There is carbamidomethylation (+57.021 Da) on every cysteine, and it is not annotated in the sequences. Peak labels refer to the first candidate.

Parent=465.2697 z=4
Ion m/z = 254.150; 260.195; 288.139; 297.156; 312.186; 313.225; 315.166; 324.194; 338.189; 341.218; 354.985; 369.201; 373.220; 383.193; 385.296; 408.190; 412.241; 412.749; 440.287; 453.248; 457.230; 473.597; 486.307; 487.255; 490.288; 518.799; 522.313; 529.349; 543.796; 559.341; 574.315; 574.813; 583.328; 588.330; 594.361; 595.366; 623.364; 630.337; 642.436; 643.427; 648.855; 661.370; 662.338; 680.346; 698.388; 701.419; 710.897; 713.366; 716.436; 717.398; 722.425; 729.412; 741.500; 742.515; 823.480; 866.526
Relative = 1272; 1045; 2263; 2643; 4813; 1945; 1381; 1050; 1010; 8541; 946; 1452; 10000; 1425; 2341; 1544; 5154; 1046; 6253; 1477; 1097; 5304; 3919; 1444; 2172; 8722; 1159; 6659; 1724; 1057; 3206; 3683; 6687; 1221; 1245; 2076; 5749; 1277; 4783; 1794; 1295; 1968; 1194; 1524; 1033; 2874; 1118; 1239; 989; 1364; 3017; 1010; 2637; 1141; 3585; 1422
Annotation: 373.220 y3, 486.307 y4, 623.364 y5, 312.186 y5^2, 722.425 y6, 823.480 y7, 412.241 y7^2, 490.288 y9^2, 518.799 y10^2, 583.328 y11^2, 661.370 y13^2, 473.597 y14^3, 341.218 b3, 440.287 b4, 594.361 b6, 574.315 y11-H2O^2, 574.813 y11-NH3^2, 324.194 b3-NH3, 313.225 a3, 254.150 internal-VPG, 315.166 internal-GGVT, 383.193 internal-PGVE
Match: NLLVPGVEGGVTVHIPTR
Match confidence: very high, 99%
Next best: -
Chemical formula: C83H140N24O24
Calculated monoisotopic mass: 1857.0472 Da
Precursor mass error: +1.3 ppm
Backbone bonds with an ion: 12 of 17
From protein: Aconitate hydratase (acnA, Q1DCK3)
Protein positions: 745-762
Protein's organism: Myxococcus xanthus
Order not fixed by the main ion series: N1-L3, G10-V11, P16-R18

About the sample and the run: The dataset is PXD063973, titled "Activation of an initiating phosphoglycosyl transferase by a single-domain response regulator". Sample: Myxococcus xanthus DK 1622. Conditions of this sample: strain: DK1622 background; material: cells. Enzyme: trypsin. Note that the data were acquired on Orbitrap Exploris 480 with HCD fragmentation.